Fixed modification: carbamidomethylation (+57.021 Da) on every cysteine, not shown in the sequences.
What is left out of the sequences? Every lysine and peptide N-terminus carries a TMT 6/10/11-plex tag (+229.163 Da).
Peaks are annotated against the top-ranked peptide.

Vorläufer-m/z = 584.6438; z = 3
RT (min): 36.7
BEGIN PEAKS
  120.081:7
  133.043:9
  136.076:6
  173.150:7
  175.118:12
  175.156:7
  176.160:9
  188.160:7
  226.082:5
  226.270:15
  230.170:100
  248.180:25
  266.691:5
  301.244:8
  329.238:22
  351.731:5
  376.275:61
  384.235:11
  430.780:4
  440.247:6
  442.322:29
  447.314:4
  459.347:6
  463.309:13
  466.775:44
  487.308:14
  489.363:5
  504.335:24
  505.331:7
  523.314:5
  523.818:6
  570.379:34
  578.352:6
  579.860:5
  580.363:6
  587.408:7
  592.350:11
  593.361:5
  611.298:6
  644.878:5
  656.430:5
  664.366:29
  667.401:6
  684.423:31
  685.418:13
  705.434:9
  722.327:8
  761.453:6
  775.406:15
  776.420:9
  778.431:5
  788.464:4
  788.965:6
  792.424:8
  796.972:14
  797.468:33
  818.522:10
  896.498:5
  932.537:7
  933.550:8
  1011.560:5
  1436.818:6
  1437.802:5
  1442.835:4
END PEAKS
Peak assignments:
intact tag 230.170
y1 376.275
b3 570.379
b4 684.423
y3 664.366
b2 442.322
y2 504.335
b1 329.238
y2-NH3 487.308
C(cam) immonium 133.043
a1 301.244
y4 792.424
b4-NH3 667.401
a4 656.430
b6-CH4SO 896.498
Interpretation: VLQNM[Oxidation]EQCQK [99%]
Modifications: oxidation on M5
Chemical formula: C67[13C]8H128N18[15N]2O23S2
Theoretical neutral mass: 1750.9112 Da
Precursor error: -0.9 ppm
Share of listed intensity explained: 47%
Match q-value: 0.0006
Protein: Protein SAAL1 (SAAL1, Q96ER3)
Protein's organism: Homo sapiens
Stretches of unproven order: M5-E6

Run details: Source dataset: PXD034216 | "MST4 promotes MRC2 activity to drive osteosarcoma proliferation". The sample was sourced from Homo sapiens. Experimental condition: strain: SaOS-2; material: osteosarcoma cells; tmt mix: MST4 overexpression and empty vector control, three replicates each. Proteins were proteolysed with trypsin. The instrument in this experiment was Orbitrap Fusion; ions were fragmented by HCD.